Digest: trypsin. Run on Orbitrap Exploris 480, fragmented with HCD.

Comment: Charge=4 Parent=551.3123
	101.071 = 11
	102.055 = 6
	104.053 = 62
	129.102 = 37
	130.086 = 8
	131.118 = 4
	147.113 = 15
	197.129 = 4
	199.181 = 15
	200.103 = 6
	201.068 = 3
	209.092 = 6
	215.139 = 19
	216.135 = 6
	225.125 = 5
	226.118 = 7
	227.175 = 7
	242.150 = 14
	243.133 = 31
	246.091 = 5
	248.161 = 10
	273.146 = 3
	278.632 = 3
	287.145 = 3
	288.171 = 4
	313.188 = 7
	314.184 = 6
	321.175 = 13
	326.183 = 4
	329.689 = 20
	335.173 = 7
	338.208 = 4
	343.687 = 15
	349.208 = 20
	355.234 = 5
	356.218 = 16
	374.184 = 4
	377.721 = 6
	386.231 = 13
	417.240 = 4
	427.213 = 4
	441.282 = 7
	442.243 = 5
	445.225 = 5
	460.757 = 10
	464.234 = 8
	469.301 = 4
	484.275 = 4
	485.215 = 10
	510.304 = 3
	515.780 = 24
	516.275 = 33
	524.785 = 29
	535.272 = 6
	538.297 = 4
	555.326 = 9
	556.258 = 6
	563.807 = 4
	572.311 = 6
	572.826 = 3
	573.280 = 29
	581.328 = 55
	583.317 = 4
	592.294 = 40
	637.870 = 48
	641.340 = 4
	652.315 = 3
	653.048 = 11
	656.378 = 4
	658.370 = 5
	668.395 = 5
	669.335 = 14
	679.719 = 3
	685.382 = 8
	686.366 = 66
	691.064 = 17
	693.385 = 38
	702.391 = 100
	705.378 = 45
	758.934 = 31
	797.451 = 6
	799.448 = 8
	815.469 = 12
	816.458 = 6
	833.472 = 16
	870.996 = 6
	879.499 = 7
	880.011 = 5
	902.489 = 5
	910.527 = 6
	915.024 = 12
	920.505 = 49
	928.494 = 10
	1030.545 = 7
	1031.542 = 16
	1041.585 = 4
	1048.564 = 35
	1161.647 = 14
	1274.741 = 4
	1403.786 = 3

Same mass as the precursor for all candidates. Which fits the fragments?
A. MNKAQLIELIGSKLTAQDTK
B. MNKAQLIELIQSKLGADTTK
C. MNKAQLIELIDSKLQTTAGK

B

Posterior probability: 99%
Peaks accounted for:
101.071 imm. Q
102.055 imm. E
104.053 imm. M
129.102 y1-H2O
130.086 y1-NH3
147.113 y1
199.181 internal-LI-CO
200.103 internal-AQ
215.139 internal-IE-CO
216.135 internal-SK
225.125 internal-IE-H2O
227.175 internal-LI
242.150 internal-QL
243.133 internal-IE
246.091 b2
248.161 y2
278.632 b5-NH3++
287.145 b5++
313.188 internal-AQL
314.184 internal-NKA
335.173 b6-NH3++
338.208 internal-LIE-H2O
343.687 b6++
349.208 y3
355.234 internal-QLI
356.218 internal-LIE
374.184 b3
417.240 y8++
427.213 b4-H2O
441.282 internal-KAQL
442.243 internal-NKAQ
445.225 b4
460.757 y9++
464.234 y4
469.301 internal-LIEL
484.275 internal-QLIE
515.780 y10-H2O++
516.275 y10-NH3++
524.785 y10++
535.272 y5
556.258 b5-NH3
573.280 b5
581.328 y11++
592.294 y6
637.870 y12++
653.048 y18+++
658.370 a6
669.335 b6-NH3
685.382 b12++
686.366 b6
691.064 y19+++
693.385 y13-H2O++
702.391 y13++
705.378 y7
758.934 y14++
797.451 b14-NH3++
799.448 b7
815.469 y15++
833.472 y8
870.996 y16-NH3++
879.499 y16++
902.489 y9-H2O
915.024 y17++
920.505 y9
928.494 b8
1030.545 y10-H2O
1031.542 y10-NH3
1041.585 b9
1048.564 y10
1161.647 y11
1274.741 y12
1403.786 y13